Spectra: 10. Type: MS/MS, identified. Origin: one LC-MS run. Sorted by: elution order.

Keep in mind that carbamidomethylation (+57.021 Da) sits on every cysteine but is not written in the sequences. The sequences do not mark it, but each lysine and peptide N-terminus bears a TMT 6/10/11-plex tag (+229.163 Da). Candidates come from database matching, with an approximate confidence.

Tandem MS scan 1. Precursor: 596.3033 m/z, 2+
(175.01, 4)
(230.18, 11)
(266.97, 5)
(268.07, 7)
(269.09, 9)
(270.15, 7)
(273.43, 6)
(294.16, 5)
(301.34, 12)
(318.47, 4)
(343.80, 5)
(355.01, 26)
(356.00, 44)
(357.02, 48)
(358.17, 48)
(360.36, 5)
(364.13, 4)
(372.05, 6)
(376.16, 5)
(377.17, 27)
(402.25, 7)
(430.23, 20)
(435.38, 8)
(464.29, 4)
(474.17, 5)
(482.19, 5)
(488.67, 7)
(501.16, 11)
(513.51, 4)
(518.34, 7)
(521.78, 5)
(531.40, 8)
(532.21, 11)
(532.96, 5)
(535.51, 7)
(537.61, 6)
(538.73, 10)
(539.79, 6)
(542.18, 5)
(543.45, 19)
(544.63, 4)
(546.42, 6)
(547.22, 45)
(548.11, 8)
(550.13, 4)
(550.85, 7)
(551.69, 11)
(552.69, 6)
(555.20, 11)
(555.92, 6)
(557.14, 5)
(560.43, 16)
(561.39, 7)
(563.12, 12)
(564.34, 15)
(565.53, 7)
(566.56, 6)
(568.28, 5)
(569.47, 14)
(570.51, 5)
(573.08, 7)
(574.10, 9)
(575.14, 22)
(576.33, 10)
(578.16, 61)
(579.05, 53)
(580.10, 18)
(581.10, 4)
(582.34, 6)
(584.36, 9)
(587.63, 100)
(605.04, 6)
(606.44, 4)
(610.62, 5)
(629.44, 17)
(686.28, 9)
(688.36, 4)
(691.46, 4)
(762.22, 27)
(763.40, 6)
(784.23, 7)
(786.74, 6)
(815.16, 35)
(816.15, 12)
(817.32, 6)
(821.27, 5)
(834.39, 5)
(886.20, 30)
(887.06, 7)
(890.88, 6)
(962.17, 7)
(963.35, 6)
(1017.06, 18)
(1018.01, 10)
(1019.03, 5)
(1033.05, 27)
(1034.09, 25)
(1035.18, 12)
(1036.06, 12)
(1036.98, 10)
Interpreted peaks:
y1 +R: 175.01
y3 +AM: 377.17
y5 +GE: 563.12
y7 +AQ: 762.22
b1 +A: 301.34
b2 +E: 430.23
b3 +A: 501.16
b5 +QG: 686.28
b6 +E: 815.16
b7 +A: 886.20
a2: 402.25
p-H2O 2+: 587.63
y7 isotope: 763.40
b6 isotope: 816.15
b7 isotope: 887.06
Interpretation: AEAQGEAMR, very strong
Calculated monoisotopic mass: 1190.5917 Da
Protein's organism: Homo sapiens
Stretches of unproven order: none

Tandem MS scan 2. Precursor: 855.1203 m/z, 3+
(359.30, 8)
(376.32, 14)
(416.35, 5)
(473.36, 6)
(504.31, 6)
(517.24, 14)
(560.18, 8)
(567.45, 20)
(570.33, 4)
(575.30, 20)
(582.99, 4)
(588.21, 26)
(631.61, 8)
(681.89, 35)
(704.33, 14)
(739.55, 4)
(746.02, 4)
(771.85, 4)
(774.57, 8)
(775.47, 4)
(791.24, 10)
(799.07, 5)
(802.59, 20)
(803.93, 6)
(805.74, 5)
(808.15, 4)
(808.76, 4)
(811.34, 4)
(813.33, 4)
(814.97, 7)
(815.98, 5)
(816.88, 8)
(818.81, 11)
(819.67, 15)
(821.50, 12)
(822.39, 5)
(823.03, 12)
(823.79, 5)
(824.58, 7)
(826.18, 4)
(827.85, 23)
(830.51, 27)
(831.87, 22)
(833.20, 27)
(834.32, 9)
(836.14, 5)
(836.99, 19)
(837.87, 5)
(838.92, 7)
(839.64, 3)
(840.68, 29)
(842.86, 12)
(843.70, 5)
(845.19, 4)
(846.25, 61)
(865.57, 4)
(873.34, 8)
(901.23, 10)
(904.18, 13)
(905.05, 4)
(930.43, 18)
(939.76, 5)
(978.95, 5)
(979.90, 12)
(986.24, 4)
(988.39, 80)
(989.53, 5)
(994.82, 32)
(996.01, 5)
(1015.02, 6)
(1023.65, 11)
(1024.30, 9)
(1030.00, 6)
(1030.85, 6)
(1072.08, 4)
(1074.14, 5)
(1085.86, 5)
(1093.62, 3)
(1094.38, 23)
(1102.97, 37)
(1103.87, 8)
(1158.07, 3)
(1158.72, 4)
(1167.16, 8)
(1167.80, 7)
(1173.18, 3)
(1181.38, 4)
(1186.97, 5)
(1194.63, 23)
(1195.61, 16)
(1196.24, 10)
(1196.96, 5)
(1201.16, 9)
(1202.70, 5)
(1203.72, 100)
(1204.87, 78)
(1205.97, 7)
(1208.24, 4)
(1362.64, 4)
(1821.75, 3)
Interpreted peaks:
y1 +K: 376.32
y2 +Q: 504.31
y3 +A: 575.30
y4 +E: 704.33
y7 2+ +KAE: 631.61
y8 +T: 1362.64
y8 2+: 681.89
y11 2+ +NGE: 831.87
y14 2+ +PSE: 988.39
y15 2+ +A: 1024.30
y17 2+ +GT: 1102.97
b3 +EGT: 517.24
b4 +A: 588.21
b12 2+: 830.51
b14 2+ +AE: 930.43
b15 2+ +E: 994.82
y11-H2O 2+: 823.03
y15-H2O 2+: 1015.02
b4-H2O: 570.33
b12-H2O 2+: 821.50
a4: 560.18
a7: 873.34
y14-NH3 2+ or y14-H2O 2+: 979.90
Interpretation: EGTAPSENGETKAEEAQK, very strong
Calculated monoisotopic mass: 2562.3382 Da
Protein's organism: Homo sapiens
Stretches of unproven order: G2-T3, P5-E7, N8-E10, A13-E14

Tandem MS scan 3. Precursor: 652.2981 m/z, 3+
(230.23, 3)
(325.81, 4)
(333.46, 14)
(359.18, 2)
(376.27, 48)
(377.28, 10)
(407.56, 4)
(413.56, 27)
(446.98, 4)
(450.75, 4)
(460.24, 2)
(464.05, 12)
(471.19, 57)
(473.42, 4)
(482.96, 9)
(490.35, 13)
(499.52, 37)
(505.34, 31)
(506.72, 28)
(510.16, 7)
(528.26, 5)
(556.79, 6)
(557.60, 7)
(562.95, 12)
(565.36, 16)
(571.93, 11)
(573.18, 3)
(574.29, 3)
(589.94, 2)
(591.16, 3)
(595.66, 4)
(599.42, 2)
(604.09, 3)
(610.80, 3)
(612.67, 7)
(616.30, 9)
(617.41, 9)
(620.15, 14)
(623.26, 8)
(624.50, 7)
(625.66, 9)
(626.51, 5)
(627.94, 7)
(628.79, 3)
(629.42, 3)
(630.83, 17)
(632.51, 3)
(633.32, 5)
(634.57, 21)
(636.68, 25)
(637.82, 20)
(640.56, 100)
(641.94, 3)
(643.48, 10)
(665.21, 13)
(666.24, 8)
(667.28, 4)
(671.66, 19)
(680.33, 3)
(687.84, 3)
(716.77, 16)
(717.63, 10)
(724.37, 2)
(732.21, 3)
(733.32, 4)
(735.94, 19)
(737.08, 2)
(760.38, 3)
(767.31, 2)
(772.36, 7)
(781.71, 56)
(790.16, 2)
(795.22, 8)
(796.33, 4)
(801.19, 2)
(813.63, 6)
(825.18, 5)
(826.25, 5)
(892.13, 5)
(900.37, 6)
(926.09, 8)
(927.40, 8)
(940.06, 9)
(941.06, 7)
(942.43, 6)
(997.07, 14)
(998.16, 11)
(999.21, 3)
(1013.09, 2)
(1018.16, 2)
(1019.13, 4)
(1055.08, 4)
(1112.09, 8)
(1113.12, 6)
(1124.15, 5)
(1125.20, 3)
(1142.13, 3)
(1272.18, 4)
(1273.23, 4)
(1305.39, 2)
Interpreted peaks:
y1 +K: 376.27
y2 +N: 490.35
y5 +SYC: 900.37
y5 2+: 450.75
b4: 732.21
b7 2+ +CYS: 571.93
b2-H2O: 471.19
b7-H2O 2+: 562.95
b10-H2O 2+: 781.71
y1 isotope: 377.28
Interpretation: VCDQCYSYCNK, strong
Calculated monoisotopic mass: 1953.8789 Da
Protein's organism: Homo sapiens
Stretches of unproven order: V1-Q4, C5-Y6, Y8-C9

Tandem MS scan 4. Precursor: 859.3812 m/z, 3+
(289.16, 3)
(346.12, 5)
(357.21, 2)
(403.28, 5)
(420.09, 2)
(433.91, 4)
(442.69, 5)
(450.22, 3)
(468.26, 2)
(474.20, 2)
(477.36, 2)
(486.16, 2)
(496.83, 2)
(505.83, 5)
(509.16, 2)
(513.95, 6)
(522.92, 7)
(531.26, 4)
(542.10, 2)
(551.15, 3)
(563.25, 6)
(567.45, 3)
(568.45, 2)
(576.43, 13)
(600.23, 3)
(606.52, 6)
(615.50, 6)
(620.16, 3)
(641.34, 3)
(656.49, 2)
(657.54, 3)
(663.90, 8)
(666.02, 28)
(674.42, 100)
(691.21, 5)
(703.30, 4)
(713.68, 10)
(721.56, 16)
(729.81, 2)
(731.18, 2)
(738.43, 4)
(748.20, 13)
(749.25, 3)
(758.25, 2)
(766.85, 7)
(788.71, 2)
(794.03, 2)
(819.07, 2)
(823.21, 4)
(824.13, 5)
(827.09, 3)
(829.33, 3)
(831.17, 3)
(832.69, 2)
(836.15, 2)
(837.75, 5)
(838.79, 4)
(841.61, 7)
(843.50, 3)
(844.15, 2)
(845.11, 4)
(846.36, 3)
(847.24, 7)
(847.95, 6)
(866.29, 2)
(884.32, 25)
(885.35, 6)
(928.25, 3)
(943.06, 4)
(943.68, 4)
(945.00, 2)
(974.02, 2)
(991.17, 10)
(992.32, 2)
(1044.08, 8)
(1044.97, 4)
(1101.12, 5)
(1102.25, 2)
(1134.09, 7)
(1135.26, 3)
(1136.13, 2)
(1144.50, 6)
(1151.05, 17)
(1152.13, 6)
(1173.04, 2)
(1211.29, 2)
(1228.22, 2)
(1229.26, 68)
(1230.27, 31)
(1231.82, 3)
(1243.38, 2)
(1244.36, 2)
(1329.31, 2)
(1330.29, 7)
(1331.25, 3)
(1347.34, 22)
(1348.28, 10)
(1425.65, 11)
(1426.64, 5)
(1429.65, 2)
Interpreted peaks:
y6: 691.21
y7 +G: 748.20
y9 +EN: 991.17
y10 +C: 1151.05
y10 2+: 576.43
y12 +PV: 1347.34
y12 2+: 674.42
y16 2+: 928.25
b3 +GYI: 563.25
b4 +G: 620.16
b6 +TY: 884.32
b9 +CGQ: 1229.26
b10 2+ +P: 663.90
b11 +V: 1425.65
b11 2+: 713.68
y7 isotope: 749.25
b6 isotope: 885.35
y9 isotope: 992.32
y10 isotope: 1152.13
b9 isotope: 1230.27
y12 isotope: 1348.28
b11 isotope: 1426.64
Interpretation: GYIGTYCGQPVCENGCQNGGR, very strong
Calculated monoisotopic mass: 2575.1205 Da
Protein's organism: Homo sapiens
Stretches of unproven order: G1-I3, C7-Q9, E13-N14, C16-R21

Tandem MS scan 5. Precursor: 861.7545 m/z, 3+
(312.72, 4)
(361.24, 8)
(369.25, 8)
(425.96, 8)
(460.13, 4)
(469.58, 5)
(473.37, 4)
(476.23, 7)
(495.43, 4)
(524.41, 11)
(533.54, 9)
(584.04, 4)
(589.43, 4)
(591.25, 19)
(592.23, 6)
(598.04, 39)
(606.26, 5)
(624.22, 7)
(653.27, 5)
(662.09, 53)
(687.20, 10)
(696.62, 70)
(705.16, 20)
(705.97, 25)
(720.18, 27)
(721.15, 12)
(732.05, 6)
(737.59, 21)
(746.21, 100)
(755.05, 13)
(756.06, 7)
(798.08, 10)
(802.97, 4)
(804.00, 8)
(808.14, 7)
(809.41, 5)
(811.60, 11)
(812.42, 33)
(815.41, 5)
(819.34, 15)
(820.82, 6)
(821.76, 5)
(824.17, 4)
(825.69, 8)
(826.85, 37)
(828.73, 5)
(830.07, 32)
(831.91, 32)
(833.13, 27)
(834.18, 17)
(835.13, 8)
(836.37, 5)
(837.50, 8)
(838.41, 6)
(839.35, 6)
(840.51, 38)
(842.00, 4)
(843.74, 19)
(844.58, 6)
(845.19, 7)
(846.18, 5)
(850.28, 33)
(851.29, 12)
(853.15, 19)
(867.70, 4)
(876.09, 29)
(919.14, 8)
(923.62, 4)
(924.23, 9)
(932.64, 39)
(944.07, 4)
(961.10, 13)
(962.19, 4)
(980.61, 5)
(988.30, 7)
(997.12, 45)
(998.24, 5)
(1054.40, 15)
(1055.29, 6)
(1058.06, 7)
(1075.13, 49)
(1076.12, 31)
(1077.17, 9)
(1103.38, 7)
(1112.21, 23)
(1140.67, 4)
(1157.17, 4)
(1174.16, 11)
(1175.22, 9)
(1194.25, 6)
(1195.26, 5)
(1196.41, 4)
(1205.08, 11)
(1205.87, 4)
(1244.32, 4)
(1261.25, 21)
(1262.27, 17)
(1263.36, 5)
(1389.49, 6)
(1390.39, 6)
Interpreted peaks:
y5: 591.25
y6 +E: 720.18
y8 +QL: 961.10
y9 +N: 1075.13
y10 +V: 1174.16
y11 +S: 1261.25
y12 +Q: 1389.49
b3 +QHE: 624.22
b5 +LL: 850.28
b7 2+ +SQ: 533.54
b8 2+ +E: 598.04
b9 2+ +Q: 662.09
b10 2+ +S: 705.16
b11 2+ +V: 755.05
b12 2+ +N: 812.42
b13 2+ +Q: 876.09
b14 2+ +L: 932.64
b15 2+ +E: 997.12
b16 2+ +D: 1054.40
b17 2+ +D: 1112.21
b19 2+ +GE: 1205.08
y5 isotope: 592.23
y6 isotope: 721.15
b5 isotope: 851.29
y8 isotope: 962.19
y9 isotope: 1076.12
y10 isotope: 1175.22
y11 isotope: 1262.27
y12 isotope: 1390.39
Interpretation: QHELLSQEQSVNQLEDDGER, very strong
Calculated monoisotopic mass: 2582.2411 Da
Protein's organism: Homo sapiens
Stretches of unproven order: Q1-E3, S6-Q7, G18-E19

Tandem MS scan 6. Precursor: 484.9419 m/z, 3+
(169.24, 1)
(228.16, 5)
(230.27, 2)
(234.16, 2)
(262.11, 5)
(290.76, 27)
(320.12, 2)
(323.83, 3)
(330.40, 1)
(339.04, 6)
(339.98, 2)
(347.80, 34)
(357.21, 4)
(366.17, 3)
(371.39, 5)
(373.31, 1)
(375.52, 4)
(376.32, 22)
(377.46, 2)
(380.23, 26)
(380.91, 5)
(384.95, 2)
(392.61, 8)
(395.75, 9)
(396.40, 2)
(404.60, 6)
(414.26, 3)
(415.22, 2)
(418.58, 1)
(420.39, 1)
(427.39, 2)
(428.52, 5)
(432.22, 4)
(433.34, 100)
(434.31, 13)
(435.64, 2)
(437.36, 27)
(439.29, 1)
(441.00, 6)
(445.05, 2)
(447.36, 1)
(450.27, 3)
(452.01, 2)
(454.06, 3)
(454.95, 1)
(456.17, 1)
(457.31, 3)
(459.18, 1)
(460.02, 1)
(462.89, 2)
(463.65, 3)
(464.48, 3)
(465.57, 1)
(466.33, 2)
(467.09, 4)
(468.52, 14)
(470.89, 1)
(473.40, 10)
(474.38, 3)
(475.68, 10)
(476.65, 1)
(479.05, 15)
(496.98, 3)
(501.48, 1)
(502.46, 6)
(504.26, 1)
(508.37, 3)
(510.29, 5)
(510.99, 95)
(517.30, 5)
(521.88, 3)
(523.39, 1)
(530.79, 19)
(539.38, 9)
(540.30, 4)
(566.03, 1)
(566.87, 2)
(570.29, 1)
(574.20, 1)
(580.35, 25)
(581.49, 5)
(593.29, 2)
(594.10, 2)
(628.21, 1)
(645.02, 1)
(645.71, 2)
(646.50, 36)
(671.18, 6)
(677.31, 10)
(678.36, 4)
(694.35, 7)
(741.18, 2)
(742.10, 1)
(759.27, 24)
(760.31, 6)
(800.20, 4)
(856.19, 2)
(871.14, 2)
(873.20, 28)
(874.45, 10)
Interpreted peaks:
y1 +K: 376.32
y2 +G: 433.34
y3 +F: 580.35
y3 2+: 290.76
y4 +N: 694.35
y4 2+: 347.80
y6 2+ +EI: 468.52
b3 +TGE: 517.30
b4 +E: 646.50
b5 +I: 759.27
b5 2+: 380.23
b6 +N: 873.20
b6 2+: 437.36
b7 2+ +F: 510.99
b8 2+ +G: 539.38
y4-NH3: 677.31
p-H2O 3+: 479.05
y1 isotope: 377.46
y2 isotope: 434.31
y3 isotope: 581.49
y4-NH3 isotope: 678.36
b5 isotope: 760.31
Interpretation: TGEEINFGK, very strong
Calculated monoisotopic mass: 1451.8026 Da
Protein's organism: Homo sapiens
Stretches of unproven order: T1-E3

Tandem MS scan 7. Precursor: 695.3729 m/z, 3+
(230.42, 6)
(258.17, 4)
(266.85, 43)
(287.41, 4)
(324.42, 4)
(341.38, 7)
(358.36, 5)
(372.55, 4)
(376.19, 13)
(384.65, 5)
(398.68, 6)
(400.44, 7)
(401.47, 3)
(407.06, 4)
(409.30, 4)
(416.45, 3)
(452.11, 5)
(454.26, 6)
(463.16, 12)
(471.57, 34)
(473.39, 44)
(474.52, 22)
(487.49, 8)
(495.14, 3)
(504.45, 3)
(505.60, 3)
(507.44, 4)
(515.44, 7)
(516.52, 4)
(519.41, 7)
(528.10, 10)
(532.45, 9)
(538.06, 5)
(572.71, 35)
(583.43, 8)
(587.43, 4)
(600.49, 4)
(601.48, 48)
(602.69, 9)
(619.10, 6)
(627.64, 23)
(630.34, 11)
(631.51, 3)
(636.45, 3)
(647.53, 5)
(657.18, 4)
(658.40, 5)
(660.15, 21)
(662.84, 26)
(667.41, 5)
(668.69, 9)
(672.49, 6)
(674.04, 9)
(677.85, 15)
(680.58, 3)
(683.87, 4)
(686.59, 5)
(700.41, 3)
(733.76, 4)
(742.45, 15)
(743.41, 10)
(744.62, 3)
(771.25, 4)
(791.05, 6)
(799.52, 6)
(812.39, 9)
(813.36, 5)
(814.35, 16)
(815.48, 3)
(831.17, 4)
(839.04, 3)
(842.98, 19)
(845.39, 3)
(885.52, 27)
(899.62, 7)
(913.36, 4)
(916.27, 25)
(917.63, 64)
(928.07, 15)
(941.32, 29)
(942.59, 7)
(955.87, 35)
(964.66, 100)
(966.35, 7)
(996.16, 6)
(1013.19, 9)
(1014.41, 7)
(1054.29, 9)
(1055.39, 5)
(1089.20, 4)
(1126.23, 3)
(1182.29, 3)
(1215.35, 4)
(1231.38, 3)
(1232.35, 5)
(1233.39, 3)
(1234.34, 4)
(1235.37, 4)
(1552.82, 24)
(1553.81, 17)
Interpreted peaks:
y4: 532.45
y4 2+: 266.85
y10 2+: 572.71
y12 3+ +NE: 463.16
y14 2+ +NP: 799.52
y15 2+ +S: 842.98
y16 2+ +L: 899.62
b2 +GL: 400.44
b3 +S: 487.49
b4 +N: 601.48
b6 +PN: 812.39
b7 +E: 941.32
b7 2+: 471.57
b8 2+ +L: 528.10
b10 2+ +QA: 627.64
b11 2+ +A: 662.84
b13 +ID: 1552.82
b16 2+ +SNR: 955.87
y5-NH3: 630.34
y7-NH3: 814.35
y8-NH3: 885.52
y13 2+ or y6-H2O: 742.45
y5-NH3 isotope: 631.51
y7-NH3 isotope: 815.48
b13 isotope: 1553.81
Interpretation: GLSNPNELQAAIDSNRR, very strong
Calculated monoisotopic mass: 2083.0973 Da
Protein's organism: Homo sapiens
Stretches of unproven order: Q9-A10, I12-D13, S14-R16

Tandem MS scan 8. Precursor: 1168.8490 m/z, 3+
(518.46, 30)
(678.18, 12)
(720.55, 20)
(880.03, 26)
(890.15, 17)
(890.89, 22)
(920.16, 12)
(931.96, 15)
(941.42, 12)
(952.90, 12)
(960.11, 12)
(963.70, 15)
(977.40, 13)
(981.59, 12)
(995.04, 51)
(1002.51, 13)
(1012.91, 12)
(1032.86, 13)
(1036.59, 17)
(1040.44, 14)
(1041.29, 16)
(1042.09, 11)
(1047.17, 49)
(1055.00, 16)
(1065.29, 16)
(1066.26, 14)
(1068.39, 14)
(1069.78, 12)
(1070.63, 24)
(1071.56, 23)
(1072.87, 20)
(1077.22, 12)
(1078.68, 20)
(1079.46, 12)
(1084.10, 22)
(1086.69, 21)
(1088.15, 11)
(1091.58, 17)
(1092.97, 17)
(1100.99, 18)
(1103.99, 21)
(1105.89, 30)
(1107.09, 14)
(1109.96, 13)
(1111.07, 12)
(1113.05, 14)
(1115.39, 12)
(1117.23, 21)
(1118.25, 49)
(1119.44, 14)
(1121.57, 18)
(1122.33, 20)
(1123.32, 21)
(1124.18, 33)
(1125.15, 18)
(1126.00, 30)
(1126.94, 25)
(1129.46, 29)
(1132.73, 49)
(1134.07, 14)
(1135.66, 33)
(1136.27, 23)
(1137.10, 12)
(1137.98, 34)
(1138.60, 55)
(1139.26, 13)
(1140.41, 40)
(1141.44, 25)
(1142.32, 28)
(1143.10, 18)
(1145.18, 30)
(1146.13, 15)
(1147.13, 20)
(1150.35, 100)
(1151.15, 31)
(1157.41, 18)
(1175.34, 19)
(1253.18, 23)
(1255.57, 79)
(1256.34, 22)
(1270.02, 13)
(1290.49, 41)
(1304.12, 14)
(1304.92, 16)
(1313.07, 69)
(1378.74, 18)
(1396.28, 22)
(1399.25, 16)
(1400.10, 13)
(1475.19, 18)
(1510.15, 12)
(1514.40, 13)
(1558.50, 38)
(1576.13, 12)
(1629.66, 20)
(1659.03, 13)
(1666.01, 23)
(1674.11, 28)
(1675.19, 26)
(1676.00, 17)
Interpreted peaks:
y21 2+: 1255.57
y22 2+ +D: 1313.07
y27 2+: 1558.50
b4: 678.18
b6 +SD: 880.03
b7 +D: 995.04
b8 +E: 1124.18
b9 +E: 1253.18
b20-H2O 2+: 1290.49
y26 2+ or b11: 1514.40
b8 isotope: 1125.15
Interpretation: CSSNSDDEECTCVYEFQEGAPVRPVSPR, strong
Calculated monoisotopic mass: 3503.5231 Da
Protein's organism: Homo sapiens
Stretches of unproven order: S2-N4, S5-D6, C10-R28

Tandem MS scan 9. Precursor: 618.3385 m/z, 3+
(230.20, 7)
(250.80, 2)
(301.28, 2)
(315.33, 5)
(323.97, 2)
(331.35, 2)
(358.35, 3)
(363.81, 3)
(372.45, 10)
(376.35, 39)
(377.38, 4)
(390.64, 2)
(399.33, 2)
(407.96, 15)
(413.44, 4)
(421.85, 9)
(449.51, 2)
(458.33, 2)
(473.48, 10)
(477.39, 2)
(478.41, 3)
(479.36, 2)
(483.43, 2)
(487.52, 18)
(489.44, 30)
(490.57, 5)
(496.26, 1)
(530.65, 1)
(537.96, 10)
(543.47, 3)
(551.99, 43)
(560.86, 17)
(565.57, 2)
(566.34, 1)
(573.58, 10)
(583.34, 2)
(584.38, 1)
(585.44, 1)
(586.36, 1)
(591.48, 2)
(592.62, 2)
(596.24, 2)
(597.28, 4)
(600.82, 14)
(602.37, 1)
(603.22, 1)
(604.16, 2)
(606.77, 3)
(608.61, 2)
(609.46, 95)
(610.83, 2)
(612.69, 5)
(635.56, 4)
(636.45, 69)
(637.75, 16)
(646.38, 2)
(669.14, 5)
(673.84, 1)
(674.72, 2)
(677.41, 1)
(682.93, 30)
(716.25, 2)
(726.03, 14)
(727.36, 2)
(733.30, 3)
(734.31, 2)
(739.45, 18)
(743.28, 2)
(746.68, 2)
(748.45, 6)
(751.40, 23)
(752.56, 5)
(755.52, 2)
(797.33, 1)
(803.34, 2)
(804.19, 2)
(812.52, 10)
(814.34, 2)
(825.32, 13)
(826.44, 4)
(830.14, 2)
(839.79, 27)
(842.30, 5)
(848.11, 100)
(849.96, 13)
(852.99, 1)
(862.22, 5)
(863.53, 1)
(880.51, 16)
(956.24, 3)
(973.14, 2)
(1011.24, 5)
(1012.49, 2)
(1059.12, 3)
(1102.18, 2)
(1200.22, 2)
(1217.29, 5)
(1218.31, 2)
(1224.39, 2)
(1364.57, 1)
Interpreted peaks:
y1 +K: 376.35
y2 +L: 489.44
y3 +F: 636.45
y4 +D: 751.40
y5 +E: 880.51
b3 2+ +NRE: 315.33
b4 +N: 743.28
b4 2+: 372.45
b5 +V: 842.30
b5 2+: 421.85
b6 2+ +M: 487.52
b7 2+ +E: 551.99
b8 2+ +D: 609.46
b9 2+ +F: 682.93
b10 2+ +L: 739.45
y1-H2O: 358.35
b6-H2O 2+: 478.41
y1 isotope: 377.38
y2 isotope: 490.57
y4 isotope: 752.56
Interpretation: NRENVMEDFLK, very strong
Calculated monoisotopic mass: 1851.9919 Da
Protein's organism: Homo sapiens
Stretches of unproven order: N1-E3

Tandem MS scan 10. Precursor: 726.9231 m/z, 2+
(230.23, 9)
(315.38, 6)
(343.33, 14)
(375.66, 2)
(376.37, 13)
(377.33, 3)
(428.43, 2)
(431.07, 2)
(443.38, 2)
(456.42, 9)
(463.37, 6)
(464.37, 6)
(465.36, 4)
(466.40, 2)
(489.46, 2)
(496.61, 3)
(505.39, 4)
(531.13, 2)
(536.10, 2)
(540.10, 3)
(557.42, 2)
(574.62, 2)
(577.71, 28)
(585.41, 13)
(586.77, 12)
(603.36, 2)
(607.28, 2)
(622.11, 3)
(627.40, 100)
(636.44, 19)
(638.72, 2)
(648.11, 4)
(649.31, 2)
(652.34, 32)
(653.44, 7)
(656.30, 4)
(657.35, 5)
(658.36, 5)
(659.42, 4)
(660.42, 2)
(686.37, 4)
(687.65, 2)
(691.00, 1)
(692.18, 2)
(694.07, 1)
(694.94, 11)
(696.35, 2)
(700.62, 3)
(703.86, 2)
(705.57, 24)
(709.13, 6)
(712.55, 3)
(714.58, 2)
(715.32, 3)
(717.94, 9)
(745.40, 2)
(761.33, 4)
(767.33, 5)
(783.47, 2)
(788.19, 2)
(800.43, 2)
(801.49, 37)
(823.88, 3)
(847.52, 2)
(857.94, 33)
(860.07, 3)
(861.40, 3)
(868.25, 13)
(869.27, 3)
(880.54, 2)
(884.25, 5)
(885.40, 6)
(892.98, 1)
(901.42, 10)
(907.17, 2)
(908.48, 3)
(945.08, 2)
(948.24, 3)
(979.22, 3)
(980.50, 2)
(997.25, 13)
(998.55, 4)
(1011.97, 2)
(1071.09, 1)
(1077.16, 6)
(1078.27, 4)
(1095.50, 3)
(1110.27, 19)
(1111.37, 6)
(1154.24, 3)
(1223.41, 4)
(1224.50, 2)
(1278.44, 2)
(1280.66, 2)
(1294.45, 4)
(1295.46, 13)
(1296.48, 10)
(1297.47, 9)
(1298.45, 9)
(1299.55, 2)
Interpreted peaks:
y1 +K: 376.37
y2 +E: 505.39
y3 +F: 652.34
y4 +D: 767.33
y5 +T: 868.25
y6 +E: 997.25
b1 +I: 343.33
b2 +I: 456.42
b3 +E: 585.41
b4 +T: 686.37
b5 +D: 801.49
a1: 315.38
p-H2O 2+: 717.94
y1 isotope: 377.33
y3 isotope: 653.44
y5 isotope: 869.27
Interpretation: IIETDFEK, very strong
Calculated monoisotopic mass: 1451.8277 Da
Protein's organism: Homo sapiens
Stretches of unproven order: none

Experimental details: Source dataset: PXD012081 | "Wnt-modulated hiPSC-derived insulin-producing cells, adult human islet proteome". Derived from Homo sapiens. Conditions of this sample: run type: fraction series; material: hiPSC-derived pancreatic endocrine cells and adult pancreatic islets (mixed in TMT pool); extract: basic pH reversed-phase peptide fraction. Peptides were generated by digestion with trypsin. Instrument used: Orbitrap Fusion. Fragmentation used: CID. Low-resolution MS/MS; allow 0.5 m/z on fragment masses.